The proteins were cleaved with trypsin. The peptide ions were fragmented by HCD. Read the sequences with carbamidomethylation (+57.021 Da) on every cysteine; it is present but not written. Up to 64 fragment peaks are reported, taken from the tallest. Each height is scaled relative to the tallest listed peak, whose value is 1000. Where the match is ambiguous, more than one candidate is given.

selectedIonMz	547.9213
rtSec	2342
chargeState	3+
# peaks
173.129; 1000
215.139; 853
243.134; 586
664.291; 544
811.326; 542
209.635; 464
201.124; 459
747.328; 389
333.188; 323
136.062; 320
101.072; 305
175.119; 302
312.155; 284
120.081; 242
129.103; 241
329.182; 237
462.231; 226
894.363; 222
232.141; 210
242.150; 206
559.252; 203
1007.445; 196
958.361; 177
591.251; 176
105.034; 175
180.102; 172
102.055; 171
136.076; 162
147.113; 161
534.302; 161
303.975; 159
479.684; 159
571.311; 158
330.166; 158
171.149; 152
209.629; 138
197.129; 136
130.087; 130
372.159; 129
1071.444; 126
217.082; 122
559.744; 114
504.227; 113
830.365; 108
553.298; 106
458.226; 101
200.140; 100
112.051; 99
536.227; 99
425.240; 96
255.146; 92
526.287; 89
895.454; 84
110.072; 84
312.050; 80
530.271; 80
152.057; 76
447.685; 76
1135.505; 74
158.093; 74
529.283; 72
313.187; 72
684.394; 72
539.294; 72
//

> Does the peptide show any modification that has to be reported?
Yes, the peptide bears oxidation on M7 and oxidation on M8.

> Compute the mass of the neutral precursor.
Applying (m/z − 1.00728) × 3 yields 1640.742 Da.

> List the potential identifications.
IESIQLM[Oxidation]M[Oxidation]DSETGR (firm, 99%)

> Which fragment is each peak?
215.139: a2
243.134: b2
664.291: y6
811.326: y7
747.328: y7-CH4SO
333.188: y3
101.072: Imm-Q
175.119: y1
312.155: b3-H2O
329.182: internal SIQ
462.231: y4
894.363: y8-CH4SO
232.141: y2
1007.445: y9-CH4SO
958.361: y8
591.251: y10-H2O^2+
102.055: Imm-E
479.684: y8^2+
571.311: b5
330.166: b3
1071.444: y9
504.227: y9-CH4SO^2+
553.298: b5-H2O
458.226: internal ESIQ
536.227: y9^2+
425.240: b4-H2O
447.685: y8-CH4SO^2+
1135.505: y10-CH4SO
158.093: y1-NH3
684.394: b6

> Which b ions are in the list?
b2, b3, b5 and b6.

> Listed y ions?
y1, y2, y3, y4, y6, y7, y8 and y9.

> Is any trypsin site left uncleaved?
Zero missed sites.

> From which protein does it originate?
RNA-binding protein 39 (Rbm39, Q8VH51), residues 276 to 289.